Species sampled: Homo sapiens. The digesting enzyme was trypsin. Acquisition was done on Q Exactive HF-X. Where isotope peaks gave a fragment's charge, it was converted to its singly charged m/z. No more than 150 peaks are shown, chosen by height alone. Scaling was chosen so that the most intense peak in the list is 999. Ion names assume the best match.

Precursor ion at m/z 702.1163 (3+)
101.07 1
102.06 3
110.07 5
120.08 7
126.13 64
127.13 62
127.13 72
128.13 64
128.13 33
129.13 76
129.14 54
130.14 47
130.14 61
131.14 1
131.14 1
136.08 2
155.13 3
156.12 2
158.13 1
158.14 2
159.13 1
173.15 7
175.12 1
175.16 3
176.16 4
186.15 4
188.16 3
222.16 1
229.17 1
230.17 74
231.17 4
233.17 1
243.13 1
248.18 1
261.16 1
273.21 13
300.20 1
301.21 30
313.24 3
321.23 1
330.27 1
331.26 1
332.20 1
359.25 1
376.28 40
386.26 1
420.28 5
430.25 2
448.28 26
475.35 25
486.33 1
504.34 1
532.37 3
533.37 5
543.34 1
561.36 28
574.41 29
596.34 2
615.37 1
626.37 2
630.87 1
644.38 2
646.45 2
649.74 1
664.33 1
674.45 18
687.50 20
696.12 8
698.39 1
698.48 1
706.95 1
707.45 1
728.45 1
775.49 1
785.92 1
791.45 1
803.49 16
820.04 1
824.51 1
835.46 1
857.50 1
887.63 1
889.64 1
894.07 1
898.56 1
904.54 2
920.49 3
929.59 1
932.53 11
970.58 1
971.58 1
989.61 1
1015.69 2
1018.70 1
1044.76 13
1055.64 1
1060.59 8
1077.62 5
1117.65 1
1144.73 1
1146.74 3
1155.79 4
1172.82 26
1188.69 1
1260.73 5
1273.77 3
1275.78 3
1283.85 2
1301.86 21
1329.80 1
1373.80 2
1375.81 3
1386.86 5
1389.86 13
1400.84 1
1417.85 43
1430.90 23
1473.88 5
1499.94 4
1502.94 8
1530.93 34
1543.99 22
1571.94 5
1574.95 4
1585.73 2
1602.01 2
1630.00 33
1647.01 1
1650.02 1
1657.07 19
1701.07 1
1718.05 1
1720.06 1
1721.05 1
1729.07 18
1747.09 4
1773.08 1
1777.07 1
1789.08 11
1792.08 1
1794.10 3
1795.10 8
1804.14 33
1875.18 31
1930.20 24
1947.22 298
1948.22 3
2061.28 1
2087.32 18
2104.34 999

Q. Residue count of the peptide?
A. 12 residues long.

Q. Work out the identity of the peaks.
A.
376.28	y1
475.35	y2
574.41	y3
687.50	y4
1044.76	y5
1172.82	y6
1301.86	y7
1430.90	y8
1543.99	y9
1657.07	y10
1804.14	y11
301.21	b1
448.28	b2
561.36	b3
674.45	b4
803.49	b5
932.53	b6
1060.59	b7
1417.85	b8
1530.93	b9
1630.00	b10
1729.07	b11
359.25	y1-NH3
1155.79	y6-NH3
1283.85	y7-H2O
706.95	y8-H2O 2+
820.04	y10-H2O 2+
894.07	y11-NH3 2+
273.21	a1
420.28	a2
533.37	a3
646.45	a4
775.49	a5
904.54	a6
1389.86	a8
1502.94	a9
1602.01	a10
1701.07	a11
696.12	parent-H2O 3+
2104.34	parent
615.37	internal-EQK(+229.16)
698.48	internal-QK(+229.16)IV
728.45	internal-EQK(+229.16)I
101.07	imm Q
102.06	imm E
120.08	imm F
230.17	intact tag
126.13	tag reporter
127.13	tag reporter
127.13	tag reporter
128.13	tag reporter
128.13	tag reporter
129.13	tag reporter
129.14	tag reporter
130.14	tag reporter
130.14	tag reporter
131.14	tag reporter
131.14	tag reporter
231.17	intact tag iso1
707.45	y8-H2O 2+ iso1

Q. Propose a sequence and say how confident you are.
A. (+229.16)-AFLIEEQK(+229.16)IVVK(+229.16)
Conf.: 0.99
Other candidates: none in contention

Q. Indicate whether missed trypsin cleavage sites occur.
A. 1, on the C-terminal side of K8.

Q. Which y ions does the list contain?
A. y1, y2, y3, y4, y5, y6, y7, y8, y9, y10 and y11.